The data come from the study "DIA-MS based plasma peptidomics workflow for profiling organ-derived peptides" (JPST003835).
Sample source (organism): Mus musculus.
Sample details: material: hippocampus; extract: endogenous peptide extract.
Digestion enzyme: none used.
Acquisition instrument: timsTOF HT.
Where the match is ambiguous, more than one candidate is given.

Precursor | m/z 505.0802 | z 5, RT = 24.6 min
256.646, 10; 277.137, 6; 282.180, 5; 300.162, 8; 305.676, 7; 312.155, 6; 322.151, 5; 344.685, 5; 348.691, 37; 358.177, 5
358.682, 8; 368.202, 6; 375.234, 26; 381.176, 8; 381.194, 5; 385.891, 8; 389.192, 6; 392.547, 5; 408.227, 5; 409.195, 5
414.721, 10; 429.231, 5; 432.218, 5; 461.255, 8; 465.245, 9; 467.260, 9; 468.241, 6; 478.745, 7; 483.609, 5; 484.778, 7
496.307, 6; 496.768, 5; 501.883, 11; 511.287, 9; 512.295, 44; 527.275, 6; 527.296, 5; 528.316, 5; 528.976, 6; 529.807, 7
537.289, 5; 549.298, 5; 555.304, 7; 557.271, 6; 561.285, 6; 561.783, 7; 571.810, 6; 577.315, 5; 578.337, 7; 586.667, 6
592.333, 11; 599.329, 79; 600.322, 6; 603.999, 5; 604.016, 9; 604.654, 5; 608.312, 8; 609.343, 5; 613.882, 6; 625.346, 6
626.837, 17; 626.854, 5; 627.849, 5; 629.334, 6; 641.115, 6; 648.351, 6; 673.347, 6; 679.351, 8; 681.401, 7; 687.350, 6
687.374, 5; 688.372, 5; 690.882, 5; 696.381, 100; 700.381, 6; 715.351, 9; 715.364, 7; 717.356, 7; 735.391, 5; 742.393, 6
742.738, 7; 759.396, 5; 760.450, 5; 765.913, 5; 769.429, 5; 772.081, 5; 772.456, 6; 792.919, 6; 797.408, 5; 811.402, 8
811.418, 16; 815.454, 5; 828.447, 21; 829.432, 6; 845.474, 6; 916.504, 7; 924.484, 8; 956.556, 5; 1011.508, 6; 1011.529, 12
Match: KAPSGRMSVLKNLQSLDPSHRIS (prob. 90%)
Formula: C107H185N35O33S | Bonds covered: 10 of 22 | Protein: Cholecystokinin (Cck, P09240) | Location: 71-93 | Organism: Mus musculus | Stretches of unproven order: K1-P3, S4-K11, L13-Q14, R21-S23
Annotation: y4^2 (256.646), y5^2 (300.162), internal PSH (322.151), y6^2 (348.691), y3 (375.234), b11^3 (385.891), y4 (512.295), y10-18^2 (561.285), y10-17^2 (561.783), b11^2 (578.337), y5 (599.329), b17^3 (609.343), y11^2 (626.837), y6-17 (679.351), y6 (696.381), y20^3 (742.393), b8-18 (797.408), y7 (811.402), y15-17^2 (845.474), y8 (924.484), y9 (1011.529)